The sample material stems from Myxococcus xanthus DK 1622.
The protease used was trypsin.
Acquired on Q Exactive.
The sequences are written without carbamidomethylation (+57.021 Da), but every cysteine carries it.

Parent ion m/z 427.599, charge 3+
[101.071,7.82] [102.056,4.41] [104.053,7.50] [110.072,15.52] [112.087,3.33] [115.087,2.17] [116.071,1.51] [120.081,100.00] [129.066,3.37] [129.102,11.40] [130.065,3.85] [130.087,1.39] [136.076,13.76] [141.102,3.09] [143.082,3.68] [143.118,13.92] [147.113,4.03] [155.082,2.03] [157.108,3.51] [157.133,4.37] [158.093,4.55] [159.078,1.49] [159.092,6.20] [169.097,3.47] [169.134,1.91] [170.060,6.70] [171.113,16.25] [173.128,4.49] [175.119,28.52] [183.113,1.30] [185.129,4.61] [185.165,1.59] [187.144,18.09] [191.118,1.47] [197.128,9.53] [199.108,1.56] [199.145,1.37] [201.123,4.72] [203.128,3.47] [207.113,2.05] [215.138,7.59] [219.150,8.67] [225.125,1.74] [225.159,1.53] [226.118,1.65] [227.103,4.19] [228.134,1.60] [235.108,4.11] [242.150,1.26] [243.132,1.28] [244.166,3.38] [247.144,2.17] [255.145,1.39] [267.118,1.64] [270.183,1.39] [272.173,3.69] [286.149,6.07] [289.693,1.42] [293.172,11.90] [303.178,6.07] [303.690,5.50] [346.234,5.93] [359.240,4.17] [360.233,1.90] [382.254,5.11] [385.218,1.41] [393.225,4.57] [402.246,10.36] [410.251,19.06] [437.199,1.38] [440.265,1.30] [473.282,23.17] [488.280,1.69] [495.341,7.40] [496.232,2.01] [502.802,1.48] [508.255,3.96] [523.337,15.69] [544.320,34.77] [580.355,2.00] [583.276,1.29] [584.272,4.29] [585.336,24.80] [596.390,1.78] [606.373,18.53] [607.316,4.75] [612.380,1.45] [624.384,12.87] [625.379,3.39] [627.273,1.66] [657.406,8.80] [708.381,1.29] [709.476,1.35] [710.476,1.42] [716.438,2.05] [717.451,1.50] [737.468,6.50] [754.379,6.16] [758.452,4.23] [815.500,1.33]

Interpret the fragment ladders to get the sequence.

The precursor's neutral mass is 1279.775 Da, given m/z 427.599 and charge 3+.

From the C-terminus, the y series, with water plus one proton (19.018) as its origin:
y1 175.119: +156.101 = R
y2 303.178: +128.059 = Q
y3 402.246: +99.068 = V
y4 473.282: +71.036 = A
y5 544.320: +71.038 = A
y6 657.406: +113.086 = L/I
y7 758.452: +101.046 = T
From the last y ion to the whole peptide (MH+): 522.33 = a stretch that the mass alone does not identify

From the N-terminus, the b series, with one proton (1.007) as its origin:
b 410.251: +409.244 = a stretch that the mass alone does not identify
b 523.337: +113.086 = L/I
b 624.384: +101.047 = T
b 737.468: +113.084 = L/I

Partial sequence: <gap 409.244>LTLAAVQR. Read L as L or I.

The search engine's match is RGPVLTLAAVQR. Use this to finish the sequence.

- RGPV: calculated 409.244, observed 409.244
Calculated mass 1279.772 Da; observed 1279.775 Da.

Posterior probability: 99%
What each peak is:
- immonium Q, 101.071
- immonium R-NH3, 112.087
- y1-H2O, 157.108
- y1-NH3, 158.093
- y1, 175.119
- internal AAV, 242.150
- y2-NH3, 286.149
- b3-H2O, 293.172
- y2, 303.178
- b6-H2O++, 303.690
- b7-H2O++, 360.233
- a4, 382.254
- y3-NH3, 385.218
- b4-NH3, 393.225
- y3, 402.246
- b4, 410.251
- y4, 473.282
- a5, 495.341
- b5, 523.337
- y5, 544.320
- a6, 596.390
- b6-H2O, 606.373
- b6, 624.384
- y6, 657.406
- a7, 709.476
- b7, 737.468
- y7, 758.452